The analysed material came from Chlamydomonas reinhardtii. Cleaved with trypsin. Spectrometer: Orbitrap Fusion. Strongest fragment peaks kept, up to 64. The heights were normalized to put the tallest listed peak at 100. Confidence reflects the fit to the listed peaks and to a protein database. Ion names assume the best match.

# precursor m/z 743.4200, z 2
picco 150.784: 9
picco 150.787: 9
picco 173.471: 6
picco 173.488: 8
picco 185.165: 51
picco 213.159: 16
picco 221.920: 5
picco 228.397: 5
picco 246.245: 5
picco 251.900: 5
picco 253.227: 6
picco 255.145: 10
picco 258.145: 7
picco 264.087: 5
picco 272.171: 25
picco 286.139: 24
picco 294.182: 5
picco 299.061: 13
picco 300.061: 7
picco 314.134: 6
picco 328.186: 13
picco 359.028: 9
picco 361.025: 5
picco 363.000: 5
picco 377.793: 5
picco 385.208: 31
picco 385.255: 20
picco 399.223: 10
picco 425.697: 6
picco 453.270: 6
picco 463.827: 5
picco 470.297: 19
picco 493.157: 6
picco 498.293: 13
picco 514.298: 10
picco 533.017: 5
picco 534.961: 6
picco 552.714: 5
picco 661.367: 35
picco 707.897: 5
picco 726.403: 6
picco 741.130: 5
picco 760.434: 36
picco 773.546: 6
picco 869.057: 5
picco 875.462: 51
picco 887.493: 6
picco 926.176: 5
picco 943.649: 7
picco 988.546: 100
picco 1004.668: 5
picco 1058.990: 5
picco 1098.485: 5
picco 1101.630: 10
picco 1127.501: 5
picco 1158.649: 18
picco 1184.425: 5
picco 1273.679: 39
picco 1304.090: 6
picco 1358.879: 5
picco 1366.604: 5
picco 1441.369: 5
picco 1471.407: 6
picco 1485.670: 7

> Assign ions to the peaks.
y2	272.171
y3	385.255
y4	514.298
y5	661.367
y6	760.434
y7	875.462
y8	988.546
y9	1101.630
y10	1158.649
y11	1273.679
b2	213.159
b3	328.186
b4	385.208
b5	498.293
b7	726.403
y2-17	255.145
a2	185.165
a5	470.297
internal LDG	286.139
internal LDGI	399.223

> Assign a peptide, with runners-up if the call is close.
VLDGILDVFELPR
Probability correct: 99%
Runners-up: none